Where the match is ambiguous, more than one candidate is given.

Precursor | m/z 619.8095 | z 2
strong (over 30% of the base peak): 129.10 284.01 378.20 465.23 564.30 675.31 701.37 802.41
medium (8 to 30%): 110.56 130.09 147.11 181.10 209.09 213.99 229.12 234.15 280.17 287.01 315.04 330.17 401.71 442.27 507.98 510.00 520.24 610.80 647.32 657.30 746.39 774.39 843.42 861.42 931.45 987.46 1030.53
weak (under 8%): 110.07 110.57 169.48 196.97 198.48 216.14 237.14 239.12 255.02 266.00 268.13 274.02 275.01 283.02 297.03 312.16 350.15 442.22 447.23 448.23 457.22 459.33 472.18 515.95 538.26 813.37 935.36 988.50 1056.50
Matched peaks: 110.07 [H immonium] | 129.10 [y1-H2O+] | 130.09 [y1-NH3+] | 147.11 [y1+] | 181.10 [a2+] | 209.09 [b2+] | 216.14 [y2-H2O+] | 229.12 [internal VE] | 234.15 [y2+] | 237.14 [internal HV] | 239.12 [internal TH] | 280.17 [a3+] | 312.16 [internal VET-H2O] | 330.17 [internal VET] | 378.20 [y4+] | 401.71 [y8++] | 447.23 [y5-H2O+] | 457.22 [y9-H2O++] | 465.23 [y5+] | 520.24 [b5-H2O+] | 538.26 [b5+] | 564.30 [y6+] | 610.80 [prec-H2O++] | 647.32 [a6+] | 657.30 [b6-H2O+] | 675.31 [b6+] | 701.37 [y7+] | 746.39 [a7+] | 774.39 [b7+] | 802.41 [y8+] | 843.42 [b8-H2O+] | 861.42 [b8+] | 931.45 [y9+] | 987.46 [b10-H2O+] | 1030.53 [y10+]
Assignment: [Gln->pyro-Glu]-QPVETHVSGSSK, 0.99
Formula: C52H83N15O20
Monoisotopic mass: 1237.5939 Da
Bonds covered: 9 of 11
Protein match: Protein OSCP1 (OSCP1, Q8WVF1)
Position in protein: 265-276
Taxon: Homo sapiens
Stretches of unproven order: Q1-P2, G9-S10

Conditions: Species: Homo sapiens. Peptide fragmentation: HCD.